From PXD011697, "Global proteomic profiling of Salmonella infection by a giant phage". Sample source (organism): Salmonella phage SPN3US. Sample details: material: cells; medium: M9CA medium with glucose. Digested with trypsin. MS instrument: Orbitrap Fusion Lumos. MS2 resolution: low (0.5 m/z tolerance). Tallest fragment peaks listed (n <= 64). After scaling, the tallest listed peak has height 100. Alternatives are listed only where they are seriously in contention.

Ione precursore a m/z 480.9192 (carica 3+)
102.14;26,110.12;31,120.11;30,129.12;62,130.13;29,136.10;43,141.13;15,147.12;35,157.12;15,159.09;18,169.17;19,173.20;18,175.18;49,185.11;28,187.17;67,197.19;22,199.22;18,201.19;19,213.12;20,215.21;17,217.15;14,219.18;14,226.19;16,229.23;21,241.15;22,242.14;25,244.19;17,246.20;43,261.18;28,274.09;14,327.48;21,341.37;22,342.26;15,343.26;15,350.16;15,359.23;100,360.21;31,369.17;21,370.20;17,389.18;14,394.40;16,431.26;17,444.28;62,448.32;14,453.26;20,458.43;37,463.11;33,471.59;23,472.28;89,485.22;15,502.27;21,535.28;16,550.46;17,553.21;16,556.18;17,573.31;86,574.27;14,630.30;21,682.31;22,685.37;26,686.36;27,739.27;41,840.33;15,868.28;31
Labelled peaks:
- y1 +R, 175.18
- y2 +A, 246.20
- y3 +I, 359.23
- y4 +L, 472.28
- y5 +T, 573.31
- b2 +(+26)-EG, 213.12
- b3 +R, 369.17
- b5 +PS, 553.21
- b6 +E, 682.31
- b7 +G, 739.27
- b8 +E, 868.28
- b9++ +T, 485.22
- y1-H2O, 157.12
- y6-NH3, 685.37
- b3++ or a2, 185.11
- y3 M+1, 360.21
- y5 M+1, 574.27
Candidate sequences:
#1 (+26)-EGRPSEGETLIAR (confidence 85%)
Mods: an acetaldehyde adduct on the N-terminus
Monoisotopic mass: 1439.7369 Da
Cleavages seen: 10 of 12
Observed mass: 1439.736 Da